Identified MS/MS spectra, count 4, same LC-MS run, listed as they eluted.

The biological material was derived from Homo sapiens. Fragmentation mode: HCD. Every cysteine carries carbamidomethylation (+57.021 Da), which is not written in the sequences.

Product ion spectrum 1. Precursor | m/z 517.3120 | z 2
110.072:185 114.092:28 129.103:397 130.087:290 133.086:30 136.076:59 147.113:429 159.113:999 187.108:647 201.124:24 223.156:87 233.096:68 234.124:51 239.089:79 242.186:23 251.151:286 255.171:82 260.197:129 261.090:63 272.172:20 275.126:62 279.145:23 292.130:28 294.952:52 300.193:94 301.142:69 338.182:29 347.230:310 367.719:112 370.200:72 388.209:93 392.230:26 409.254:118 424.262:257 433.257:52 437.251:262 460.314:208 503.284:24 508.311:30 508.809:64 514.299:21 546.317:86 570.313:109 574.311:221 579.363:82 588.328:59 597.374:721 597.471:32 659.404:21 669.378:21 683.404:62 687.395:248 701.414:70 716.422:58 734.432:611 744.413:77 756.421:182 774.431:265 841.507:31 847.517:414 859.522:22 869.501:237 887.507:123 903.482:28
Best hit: SVLHHLSIK
Probability: 0.99
Precursor error: +1.4 ppm
Observed mass: 1032.609 Da
Assignments: imm. H (110.072), y1-H2O (129.103), y1-NH3 (130.087), y1 (147.113), a2 (159.113), b2 (187.108), LS internal (201.124), LH-CO internal (223.156), y2-H2O (242.186), LH internal (251.151), y2 (260.197), HH internal (275.126), b3 (300.193), HLS internal (338.182), y3 (347.230), y6++ (367.719), LHH internal (388.209), a4 (409.254), y7++ (424.262), b4 (437.251), y4 (460.314), parent-H2O++ (508.311), a5 (546.317), b5 (574.311), y5-H2O (579.363), y5 (597.374), a6 (659.404), b6-H2O (669.378), b6 (687.395), y6-H2O (716.422), y6 (734.432), b7-H2O (756.421), b7 (774.431), y7 (847.517), a8 (859.522), b8-H2O (869.501), b8 (887.507)

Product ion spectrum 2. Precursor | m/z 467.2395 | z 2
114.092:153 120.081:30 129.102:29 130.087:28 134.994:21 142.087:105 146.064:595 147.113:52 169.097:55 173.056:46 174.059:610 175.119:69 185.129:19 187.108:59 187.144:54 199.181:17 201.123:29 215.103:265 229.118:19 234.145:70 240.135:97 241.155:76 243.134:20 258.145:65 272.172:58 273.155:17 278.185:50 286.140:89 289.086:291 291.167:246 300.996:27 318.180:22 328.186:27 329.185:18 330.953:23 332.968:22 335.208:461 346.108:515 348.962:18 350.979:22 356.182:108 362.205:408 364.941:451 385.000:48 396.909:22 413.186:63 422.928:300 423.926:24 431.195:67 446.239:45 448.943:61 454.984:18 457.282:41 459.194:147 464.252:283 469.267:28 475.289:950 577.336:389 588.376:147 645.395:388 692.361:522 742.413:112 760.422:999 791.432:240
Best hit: [Acetyl]-MDGIIAGSK
Probability: 0.99
Precursor error: +0.8 ppm
Observed mass: 932.464 Da
Assignments: y1-H2O (129.102), y1-NH3 (130.087), a1 (146.064), y1 (147.113), DG internal (173.056), b1 (174.059), IA internal (185.129), y2 (234.145), y3-H2O (273.155), DGI internal (286.140), b2 (289.086), y3 (291.167), IAGS internal (329.185), b3 (346.108), y4 (362.205), a4 (431.195), y5-H2O (457.282), b4 (459.194), y5 (475.289), y6 (588.376), y7 (645.395), y8-H2O (742.413), y8 (760.422)

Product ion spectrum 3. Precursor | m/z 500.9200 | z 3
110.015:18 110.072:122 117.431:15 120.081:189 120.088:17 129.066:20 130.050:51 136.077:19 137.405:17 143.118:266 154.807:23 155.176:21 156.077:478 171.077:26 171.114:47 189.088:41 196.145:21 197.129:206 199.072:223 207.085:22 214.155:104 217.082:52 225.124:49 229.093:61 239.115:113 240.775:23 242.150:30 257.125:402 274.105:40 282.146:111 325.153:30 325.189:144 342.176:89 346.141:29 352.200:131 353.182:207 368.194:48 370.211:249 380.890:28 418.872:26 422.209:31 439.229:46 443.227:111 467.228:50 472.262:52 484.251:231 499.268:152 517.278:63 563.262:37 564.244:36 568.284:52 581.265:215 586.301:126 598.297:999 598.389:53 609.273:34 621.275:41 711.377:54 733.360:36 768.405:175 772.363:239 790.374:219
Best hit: QIGAFSEGINNLTH
Probability: 0.99
Precursor error: +0.9 ppm
Observed mass: 1499.738 Da
Assignments: imm. H (110.072), imm. F (120.081), y2++ (129.066), IG-CO internal (143.118), y1 (156.077), IG internal (171.114), SE-CO internal (189.088), SE-H2O internal (199.072), a2 (214.155), SE internal (217.082), b2-NH3 (225.124), NN internal (229.093), y2-H2O (239.115), b2 (242.150), y2 (257.125), SEG internal (274.105), b3-NH3 (282.146), INN internal (342.176), b4-H2O (352.200), b4-NH3 (353.182), b4 (370.211), NNLT internal (443.227), y4-NH3 (467.228), y4 (484.251), b5-H2O (499.268), b5 (517.278), y5-NH3 (581.265), b6-H2O (586.301), y5 (598.297), y6 (711.377), b7 (733.360), y7 (768.405), b8-H2O (772.363), b8 (790.374)

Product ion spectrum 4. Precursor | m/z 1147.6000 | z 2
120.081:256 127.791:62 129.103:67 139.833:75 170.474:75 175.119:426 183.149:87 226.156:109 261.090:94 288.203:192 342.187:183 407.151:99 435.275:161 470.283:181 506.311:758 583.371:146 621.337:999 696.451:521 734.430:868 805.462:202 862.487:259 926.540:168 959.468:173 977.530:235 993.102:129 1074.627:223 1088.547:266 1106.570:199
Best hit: KPVMIVIEFMEN[Deamidated]GALDAFLR
Probability: 0.90
Precursor error: +0.2 ppm
Observed mass: 2293.185 Da
Assignments: imm. F (120.081), y1 (175.119), b2 (226.156), ME internal (261.090), y2 (288.203), y3 (435.275), y4 (506.311), y5 (621.337), y6 (734.430), y7 (805.462), y8 (862.487), y10-H2O (1088.547), y10 (1106.570)